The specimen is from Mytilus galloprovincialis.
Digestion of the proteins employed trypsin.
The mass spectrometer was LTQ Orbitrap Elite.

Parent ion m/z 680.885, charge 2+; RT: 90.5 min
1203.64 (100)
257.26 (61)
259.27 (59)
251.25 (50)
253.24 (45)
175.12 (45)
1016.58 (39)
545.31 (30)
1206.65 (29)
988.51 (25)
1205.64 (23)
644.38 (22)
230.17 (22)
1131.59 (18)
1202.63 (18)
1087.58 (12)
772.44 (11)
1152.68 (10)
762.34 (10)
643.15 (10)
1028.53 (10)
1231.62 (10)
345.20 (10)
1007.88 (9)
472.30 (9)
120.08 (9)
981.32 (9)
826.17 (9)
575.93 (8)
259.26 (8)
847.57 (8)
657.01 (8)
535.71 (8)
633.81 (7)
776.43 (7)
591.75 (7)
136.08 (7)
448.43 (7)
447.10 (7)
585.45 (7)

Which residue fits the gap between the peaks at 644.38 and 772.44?
The two peaks differ by 128.06; this matches glutamine (Q), residue mass 128.06.

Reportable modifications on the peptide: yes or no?
Yes, it carries a TMT 6/10/11-plex tag on the N-terminus.

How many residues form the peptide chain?
Residue count: 10.

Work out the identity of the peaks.
y1 175.12, y9 1016.58, b1 345.20, b3 545.31, b4 644.38, b5 772.44, b7 988.51, b8 1087.58, whole tag 230.17

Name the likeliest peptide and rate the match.
* [TMT6plex]-DSLVQSEVVR: 0.99

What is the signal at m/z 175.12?
The peak at m/z 175.12 is the ion y1, which here means the last residue (R), charge 1+.

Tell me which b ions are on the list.
b1, b3, b4, b5, b7 and b8.